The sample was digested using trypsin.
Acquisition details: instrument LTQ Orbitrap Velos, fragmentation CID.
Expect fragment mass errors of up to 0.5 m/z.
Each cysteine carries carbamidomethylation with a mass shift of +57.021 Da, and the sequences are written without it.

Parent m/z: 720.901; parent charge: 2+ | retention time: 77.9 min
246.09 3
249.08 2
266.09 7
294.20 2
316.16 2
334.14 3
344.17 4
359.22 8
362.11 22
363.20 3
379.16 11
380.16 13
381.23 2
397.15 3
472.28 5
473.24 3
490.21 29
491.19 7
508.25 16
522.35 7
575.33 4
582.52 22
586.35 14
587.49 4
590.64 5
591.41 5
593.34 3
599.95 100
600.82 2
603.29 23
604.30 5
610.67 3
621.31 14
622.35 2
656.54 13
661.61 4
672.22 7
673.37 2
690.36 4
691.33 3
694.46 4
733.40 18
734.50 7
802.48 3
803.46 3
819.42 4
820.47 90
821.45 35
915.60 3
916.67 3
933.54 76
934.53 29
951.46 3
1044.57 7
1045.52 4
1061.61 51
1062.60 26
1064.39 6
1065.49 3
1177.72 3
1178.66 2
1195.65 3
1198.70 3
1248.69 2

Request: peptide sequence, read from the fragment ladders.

For precursor m/z 720.901 and charge 2+: neutral mass 1439.787 Da.

y ladder as read from the C-terminus, with water plus a proton (19.018) as the base:
y2 246.09: +227.07 = a mass that would fit A + R, or K/Q + V, or L/I + N
y3 359.22: +113.13 = L/I
y4 472.28: +113.06 = L/I
y5 586.35: +114.07 = N
y6 733.40: +147.05 = F
y7 820.47: +87.07 = S
y8 933.54: +113.07 = L/I
y9 1061.61: +128.07 = K/Q
y10 1198.70: +137.09 = H
Going from the last y ion to the whole peptide (MH+): 242.09 = a mass that would fit E + L/I, or K/Q + N

b series, N-terminal residue first, counted from a proton (1.007):
b ion 380.16: +379.15 = a gap that this step does not resolve
b ion 508.25: +128.09 = K/Q
b ion 621.31: +113.06 = L/I
b ion 1195.65: +574.34 = a gap that this step does not resolve
Step from the final b ion to the whole peptide (MH+ - H2O): 227.13 = a mass that would fit A + R, or K/Q + V, or L/I + N

Reading, N- to C-terminus: [gap 242.09]H(K/Q)LSFNLL[gap 227.07] (unresolved stretches are given as masses). Each L may be isoleucine.

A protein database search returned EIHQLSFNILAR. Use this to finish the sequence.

EI accounts for the 242.09 gap (calc. 242.127).
AR accounts for the 227.07 gap (calc. 227.138).
Whole peptide: calculated 1439.788 Da, measured 1439.787.

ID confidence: confident
Marked peaks: {"y2": 246.09, "y3": 359.22, "b3-H2O": 362.11, "b3": 380.16, "b3 isotope": 381.23, "y4": 472.28, "b4-H2O": 490.21, "b4": 508.25, "y5": 586.35, "y5 isotope": 587.49, "a5": 593.34, "y10(2+)": 599.95, "b5-H2O": 603.29, "b5": 621.31, "b5 isotope": 622.35, "y11(2+)": 656.54, "b6-H2O": 690.36, "y6": 733.40, "y6 isotope": 734.50, "y7-H2O": 802.48, "y7": 820.47, "y7 isotope": 821.45, "y8-H2O": 915.60, "y8": 933.54, "y8 isotope": 934.53, "b8-H2O": 951.46, "y9-NH3": 1044.57, "y9-NH3 isotope": 1045.52, "y9": 1061.61, "y9 isotope": 1062.60, "b10-H2O": 1177.72, "b10": 1195.65, "y10": 1198.70, "b11-H2O": 1248.69}